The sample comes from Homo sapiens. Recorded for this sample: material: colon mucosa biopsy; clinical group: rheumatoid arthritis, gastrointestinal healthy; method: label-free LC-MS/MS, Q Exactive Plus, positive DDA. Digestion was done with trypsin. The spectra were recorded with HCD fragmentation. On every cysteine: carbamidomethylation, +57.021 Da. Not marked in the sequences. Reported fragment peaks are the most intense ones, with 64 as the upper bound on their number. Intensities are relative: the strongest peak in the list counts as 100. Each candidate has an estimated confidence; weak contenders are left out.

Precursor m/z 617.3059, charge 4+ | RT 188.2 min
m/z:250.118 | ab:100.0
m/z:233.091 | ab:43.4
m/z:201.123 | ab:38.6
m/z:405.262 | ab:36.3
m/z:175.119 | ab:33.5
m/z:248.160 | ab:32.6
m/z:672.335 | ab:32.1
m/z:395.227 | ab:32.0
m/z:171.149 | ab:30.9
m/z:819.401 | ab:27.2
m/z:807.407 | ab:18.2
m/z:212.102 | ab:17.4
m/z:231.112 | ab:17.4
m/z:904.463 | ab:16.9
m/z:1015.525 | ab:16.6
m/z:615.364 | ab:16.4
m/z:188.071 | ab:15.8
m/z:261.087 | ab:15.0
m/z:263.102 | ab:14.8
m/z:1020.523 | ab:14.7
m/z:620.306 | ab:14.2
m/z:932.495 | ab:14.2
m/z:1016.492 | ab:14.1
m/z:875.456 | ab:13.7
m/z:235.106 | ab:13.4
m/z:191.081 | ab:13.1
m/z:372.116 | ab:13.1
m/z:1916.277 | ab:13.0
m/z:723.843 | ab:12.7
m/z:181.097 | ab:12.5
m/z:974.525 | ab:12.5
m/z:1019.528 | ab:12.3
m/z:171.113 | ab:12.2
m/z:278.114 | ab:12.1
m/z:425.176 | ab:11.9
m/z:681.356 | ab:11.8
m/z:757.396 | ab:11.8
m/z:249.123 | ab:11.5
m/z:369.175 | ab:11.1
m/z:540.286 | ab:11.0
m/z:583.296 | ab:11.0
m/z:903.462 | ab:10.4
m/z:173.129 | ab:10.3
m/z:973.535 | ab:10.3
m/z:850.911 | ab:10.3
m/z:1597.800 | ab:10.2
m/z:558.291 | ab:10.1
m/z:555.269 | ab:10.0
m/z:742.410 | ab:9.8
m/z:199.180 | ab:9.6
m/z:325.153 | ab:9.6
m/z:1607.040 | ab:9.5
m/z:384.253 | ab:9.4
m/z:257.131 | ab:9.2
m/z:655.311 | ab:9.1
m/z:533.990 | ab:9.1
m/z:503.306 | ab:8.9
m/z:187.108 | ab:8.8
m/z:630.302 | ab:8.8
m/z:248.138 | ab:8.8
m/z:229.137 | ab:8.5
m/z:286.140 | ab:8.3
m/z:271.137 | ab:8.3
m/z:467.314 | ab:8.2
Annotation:
248.160: y2
250.118: a2
261.087: b2-NH3
271.137: y4-NH3(2+)
278.114: b2
395.227: y3
540.286: y4-H2O
558.291: y4
655.311: b10(2+)
672.335: y5
723.843: b11(2+)
819.401: y6
932.495: y7
1019.528: y8
1020.523: y8 isotope
Top hit: NYQFDFLRPQHSLFNYFTK with an M+1 precursor
Match confidence: probable, 85%
Mods: none | Elemental formula: C118H161N29O30 | Calculated monoisotopic mass: 2464.1964 Da | Intensity explained: 33% | Precursor neutral mass: 2465.194 Da (M+1 peak) | Stretches of unproven order: N1-Y2, Q3-Q10, T18-K19